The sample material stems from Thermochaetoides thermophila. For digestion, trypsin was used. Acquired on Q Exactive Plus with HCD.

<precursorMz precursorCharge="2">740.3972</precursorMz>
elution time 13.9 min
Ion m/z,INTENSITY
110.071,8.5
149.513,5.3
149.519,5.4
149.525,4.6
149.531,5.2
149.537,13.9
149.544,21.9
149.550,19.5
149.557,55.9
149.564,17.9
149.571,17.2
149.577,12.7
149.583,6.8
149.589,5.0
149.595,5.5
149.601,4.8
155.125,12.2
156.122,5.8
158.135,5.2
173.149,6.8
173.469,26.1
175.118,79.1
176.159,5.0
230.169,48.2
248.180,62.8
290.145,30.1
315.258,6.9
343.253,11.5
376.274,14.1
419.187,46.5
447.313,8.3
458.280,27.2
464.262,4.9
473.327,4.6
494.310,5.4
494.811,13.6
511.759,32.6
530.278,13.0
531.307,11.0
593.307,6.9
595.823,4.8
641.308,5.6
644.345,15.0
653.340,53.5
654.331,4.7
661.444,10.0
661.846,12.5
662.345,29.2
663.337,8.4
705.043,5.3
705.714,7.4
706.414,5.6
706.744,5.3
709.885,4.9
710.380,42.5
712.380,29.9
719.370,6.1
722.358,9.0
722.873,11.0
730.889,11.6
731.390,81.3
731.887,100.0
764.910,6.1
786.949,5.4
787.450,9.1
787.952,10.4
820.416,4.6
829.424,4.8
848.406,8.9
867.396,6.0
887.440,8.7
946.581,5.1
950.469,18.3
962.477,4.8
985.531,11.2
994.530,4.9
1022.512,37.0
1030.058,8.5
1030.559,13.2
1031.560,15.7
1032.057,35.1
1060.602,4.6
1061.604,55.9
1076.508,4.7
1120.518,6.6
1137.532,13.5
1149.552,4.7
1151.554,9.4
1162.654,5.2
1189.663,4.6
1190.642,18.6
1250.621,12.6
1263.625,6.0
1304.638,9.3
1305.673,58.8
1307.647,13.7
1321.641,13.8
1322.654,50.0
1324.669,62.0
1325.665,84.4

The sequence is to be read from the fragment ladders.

The precursor m/z of 740.3972 at charge 2+ translates to a neutral mass of 1478.780 Da.

y series, reading in from the C-terminus, initial value water plus a proton (19.018):
y1 175.118: +156.100 = R
y2 290.145: +115.027 = D
y3 419.187: +129.042 = E
y? 1022.512: +603.325 = a stretch of undetermined residues
y? 1137.532: +115.020 = D
Final y -> MH+: 342.26 = L/I with the terminal +229.16

Series: b; read from: N-terminus; start: a proton (1.007):
b1 343.253: +342.246 = L/I with the terminal +229.16
b2 458.280: +115.027 = D
b4 946.581: +488.301 = a gap that may be K(+229.16) + M (this step gives no order)
b5 1061.604: +115.023 = D
b6 1190.642: +129.038 = E
b7 1305.673: +115.031 = D
Final b -> MH+ less water: 156.10 = R

Putting the steps together: (tmt)-LD{488.301}DEDR. This is not a full sequence. Each L may be isoleucine.

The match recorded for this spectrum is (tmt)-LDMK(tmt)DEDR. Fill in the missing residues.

The gap of 488.301 is MK(tmt), calculated 488.298.
Peptide mass: 1478.780 Da (calculated).

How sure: very high
Explained peaks: 175.118: y1, 290.145: y2, 419.187: y3, 1022.512: y6, 511.759: y6++, 1137.532: y7, 343.253: b1, 458.280: b2, 946.581: b4, 1061.604: b5, 531.307: b5++, 1190.642: b6, 595.823: b6++, 1305.673: b7, 653.340: b7++, 1120.518: y7-NH3, 315.258: a1, 1162.654: a6, 731.390: precursor-H2O++, 731.887: precursor-NH3++, 230.169: tag ion